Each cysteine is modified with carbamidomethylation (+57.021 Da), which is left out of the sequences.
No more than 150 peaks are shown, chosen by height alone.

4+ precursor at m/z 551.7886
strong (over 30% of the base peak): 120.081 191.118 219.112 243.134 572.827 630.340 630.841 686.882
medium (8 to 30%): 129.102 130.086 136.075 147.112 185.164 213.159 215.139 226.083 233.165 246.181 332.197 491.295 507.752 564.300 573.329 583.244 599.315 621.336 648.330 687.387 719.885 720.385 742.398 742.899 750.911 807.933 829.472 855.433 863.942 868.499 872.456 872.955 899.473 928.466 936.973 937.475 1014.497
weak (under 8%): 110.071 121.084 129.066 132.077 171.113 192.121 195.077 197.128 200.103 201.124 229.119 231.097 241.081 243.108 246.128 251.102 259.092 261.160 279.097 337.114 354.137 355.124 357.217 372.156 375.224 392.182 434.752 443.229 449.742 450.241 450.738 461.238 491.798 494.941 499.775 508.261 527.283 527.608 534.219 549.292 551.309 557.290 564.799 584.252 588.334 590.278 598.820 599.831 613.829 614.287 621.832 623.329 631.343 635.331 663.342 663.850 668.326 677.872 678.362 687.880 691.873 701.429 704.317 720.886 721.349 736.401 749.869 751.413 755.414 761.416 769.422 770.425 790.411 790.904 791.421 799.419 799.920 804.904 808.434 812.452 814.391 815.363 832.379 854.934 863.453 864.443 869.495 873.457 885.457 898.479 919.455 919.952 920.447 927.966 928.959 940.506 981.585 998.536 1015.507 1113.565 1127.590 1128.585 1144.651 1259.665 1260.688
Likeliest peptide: AFLEENQLDYIIRSHEVK (confidence 99%)
PTMs: none; Elemental formula: C99H154N26O31; Theoretical neutral mass: 2203.1273 Da; Error: -0.9 ppm; Share of listed intensity explained: 69%; Backbone bonds with an ion: 15 of 17; Taxon: Mus musculus; Order not shown by the fragments: A1-F2, S14-H15
Peak assignments: {"147.112": "y1", "246.181": "y2", "375.224": "y3", "599.315": "y5", "755.414": "y6", "868.499": "y7", "434.752": "y7++", "981.585": "y8", "491.295": "y8++", "1144.651": "y9", "572.827": "y9++", "1259.665": "y10", "630.340": "y10++", "686.882": "y11++", "750.911": "y12++", "807.933": "y13++", "872.456": "y14++", "936.973": "y15++", "219.112": "b2", "332.197": "b3", "461.238": "b4", "590.278": "b5", "704.317": "b6", "832.379": "b7", "129.102": "y1-H2O", "130.086": "y1-NH3", "621.336": "y10-H2O++", "677.872": "y11-H2O++", "678.362": "y11-NH3++", "742.398": "y12-NH3++", "799.419": "y13-NH3++", "863.453": "y14-H2O++", "863.942": "y14-NH3++", "927.966": "y15-H2O++", "928.466": "y15-NH3++", "443.229": "b4-H2O", "815.363": "b7-NH3", "191.118": "a2", "201.124": "int(LD-CO)", "215.139": "int(LE-CO)", "229.119": "int(LD)", "231.097": "int(EE-CO)", "233.165": "int(FL-CO)", "241.081": "int(EE-H2O)", "243.108": "int(NQ)", "243.134": "int(LE)", "251.102": "int(DY-CO)", "259.092": "int(EE)", "261.160": "int(FL)", "279.097": "int(DY)", "392.182": "int(LDY)", "110.071": "immonium H", "120.081": "immonium F", "136.075": "immonium Y", "121.084": "immonium F 13C", "192.121": "a2 13C", "491.798": "y8++ 13C", "573.329": "y9++ 13C", "621.832": "y10-H2O++ 13C", "630.841": "y10++ 13C", "631.343": "y10++ 13C2", "687.387": "y11++ 13C", "742.899": "y12-NH3++ 13C", "751.413": "y12++ 13C", "799.920": "y13-NH3++ 13C", "808.434": "y13++ 13C", "864.443": "y14-NH3++ 13C", "869.495": "y7 13C", "872.955": "y14++ 13C", "873.457": "y14++ 13C2", "928.959": "y15-NH3++ 13C", "937.475": "y15++ 13C"}

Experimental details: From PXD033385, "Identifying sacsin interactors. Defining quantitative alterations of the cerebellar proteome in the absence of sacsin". The study's record names Homo sapiens and Mus musculus. The peptides come from proteins digested with trypsin. The technique used to fragment the peptides was HCD.